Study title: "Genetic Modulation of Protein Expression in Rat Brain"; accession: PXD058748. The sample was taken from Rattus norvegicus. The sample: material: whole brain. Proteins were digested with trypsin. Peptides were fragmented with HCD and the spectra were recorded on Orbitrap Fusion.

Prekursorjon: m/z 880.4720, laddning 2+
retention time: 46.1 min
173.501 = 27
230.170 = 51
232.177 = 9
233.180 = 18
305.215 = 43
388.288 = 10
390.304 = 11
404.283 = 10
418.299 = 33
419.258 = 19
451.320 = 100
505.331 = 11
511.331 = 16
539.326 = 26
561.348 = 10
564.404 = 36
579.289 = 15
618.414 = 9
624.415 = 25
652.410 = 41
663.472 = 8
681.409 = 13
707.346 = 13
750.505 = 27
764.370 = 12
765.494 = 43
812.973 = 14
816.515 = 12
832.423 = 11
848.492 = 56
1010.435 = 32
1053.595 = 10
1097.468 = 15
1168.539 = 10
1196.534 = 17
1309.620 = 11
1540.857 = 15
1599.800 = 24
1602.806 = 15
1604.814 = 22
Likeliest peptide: [TMTpro]-NC[Carbamidomethyl]QGMDSVIK[TMTpro]
Reliability: confident, 99%
Mods: a TMTpro tag on the N-terminus, carbamidomethylation on C2 and a TMTpro tag on K10
Calculated monoisotopic mass: 1758.9254 Da
Mass error: +2.3 ppm
Bond coverage: 8 of 9
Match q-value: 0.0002
Protein: Cyclin-dependent kinase 14 (Cdk14, A0A8I6A7V5)
Position in protein: 59-68
Neutral mass: 1758.929 Da
Residues whose order the peaks leave open: M5-D6
Explained peaks: 305.215: intact tag, 419.258: b1, 451.320: y1, 564.404: y2, 579.289: b2, 663.472: y3, 707.346: b3, 750.505: y4, 764.370: b4, 1010.435: b6, 1053.595: y7, 1097.468: b7, 1168.539: a8, 1196.534: b8, 1309.620: b9